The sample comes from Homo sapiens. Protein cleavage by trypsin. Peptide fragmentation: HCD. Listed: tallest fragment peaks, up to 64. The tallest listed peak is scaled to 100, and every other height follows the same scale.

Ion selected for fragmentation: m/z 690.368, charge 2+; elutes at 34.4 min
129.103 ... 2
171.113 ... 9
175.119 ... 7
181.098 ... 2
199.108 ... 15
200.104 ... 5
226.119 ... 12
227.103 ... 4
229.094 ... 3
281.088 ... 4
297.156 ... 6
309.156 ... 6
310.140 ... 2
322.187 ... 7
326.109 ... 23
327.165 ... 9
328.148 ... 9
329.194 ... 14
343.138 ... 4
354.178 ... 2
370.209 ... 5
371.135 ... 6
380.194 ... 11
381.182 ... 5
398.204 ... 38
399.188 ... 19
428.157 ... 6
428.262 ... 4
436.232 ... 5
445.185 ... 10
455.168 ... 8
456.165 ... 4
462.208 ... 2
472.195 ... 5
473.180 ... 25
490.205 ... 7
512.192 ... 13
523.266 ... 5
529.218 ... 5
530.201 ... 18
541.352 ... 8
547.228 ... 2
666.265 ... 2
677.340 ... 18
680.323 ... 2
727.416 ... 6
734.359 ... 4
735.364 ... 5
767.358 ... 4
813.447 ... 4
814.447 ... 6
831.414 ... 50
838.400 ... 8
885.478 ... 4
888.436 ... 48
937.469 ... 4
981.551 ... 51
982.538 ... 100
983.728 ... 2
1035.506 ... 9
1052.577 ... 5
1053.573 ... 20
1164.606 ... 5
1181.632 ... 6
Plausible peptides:
1. TPQAPASAN(deam)LVGPR 99%
Modifications: deamidation on N9
Cleavages seen: 10 of 13
From protein: Serine/arginine repetitive matrix protein 2 (SRRM2, Q9UQ35)
Location: 2329-2342
Taxon: Homo sapiens
Ion assignments:
  171.113 a2
  175.119 y1
  181.098 b2-H2O
  199.108 b2
  297.156 int(PQA)
  309.156 b3-H2O
  310.140 b3-NH3
  327.165 b3
  329.194 y3
  370.209 a4
  380.194 b4-H2O
  381.182 b4-NH3
  398.204 b4
  428.262 y4
  541.352 y5
  727.416 y7
  814.447 y8
  885.478 y9
  982.538 y10
  1053.573 y11
  1164.606 y12-NH3
  1181.632 y12